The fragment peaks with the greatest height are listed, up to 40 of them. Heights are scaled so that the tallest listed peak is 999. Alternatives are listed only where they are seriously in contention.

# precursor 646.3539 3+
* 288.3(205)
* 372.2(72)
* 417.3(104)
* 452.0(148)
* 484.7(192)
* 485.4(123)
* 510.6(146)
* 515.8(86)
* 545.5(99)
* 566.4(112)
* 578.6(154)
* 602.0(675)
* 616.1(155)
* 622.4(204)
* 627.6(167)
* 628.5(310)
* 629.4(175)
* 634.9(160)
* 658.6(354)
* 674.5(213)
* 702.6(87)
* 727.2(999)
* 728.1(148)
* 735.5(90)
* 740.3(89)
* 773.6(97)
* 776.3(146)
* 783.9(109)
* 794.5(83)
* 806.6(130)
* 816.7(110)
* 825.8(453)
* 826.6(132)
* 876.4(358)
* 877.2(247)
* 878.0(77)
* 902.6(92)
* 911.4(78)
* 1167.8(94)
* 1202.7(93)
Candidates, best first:
#1 (pyro)-QFLLHIATGAEVEKEIR [0.99]
Elemental formula: C88H141N23O26
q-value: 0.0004
Observed mass: 1936.040 Da
Residues the ladder does not order: Q1-L3, G9-A10, I16-R17
Ions assigned:
* 288.3 = y2
* 417.3 = y3
* 545.5 = y4
* 674.5 = y5
* 773.6 = y6
* 902.6 = y7
* 452.0 = y7²⁺
* 515.8 = y9²⁺
* 566.4 = y10²⁺
* 1202.7 = y11
* 602.0 = y11²⁺
* 658.6 = y12²⁺
* 727.2 = y13²⁺
* 783.9 = y14²⁺
* 372.2 = b3
* 485.4 = b4
* 622.4 = b5
* 735.5 = b6
* 806.6 = b7
* 825.8 = b15²⁺
* 816.7 = b15-H2O²⁺

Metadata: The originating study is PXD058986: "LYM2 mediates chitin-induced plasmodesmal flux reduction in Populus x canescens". Organism: Populus tremula x Populus alba. Experimental condition: strain: INRA 717-1B4; material: leaf; extract: chitin bead affinity pull-down, SDS-PAGE gel slice in-gel tryptic digest. enzyme=trypsin. Instrument of acquisition: LTQ Orbitrap Velos. Fragment masses are of low resolution, good to about 0.5 m/z.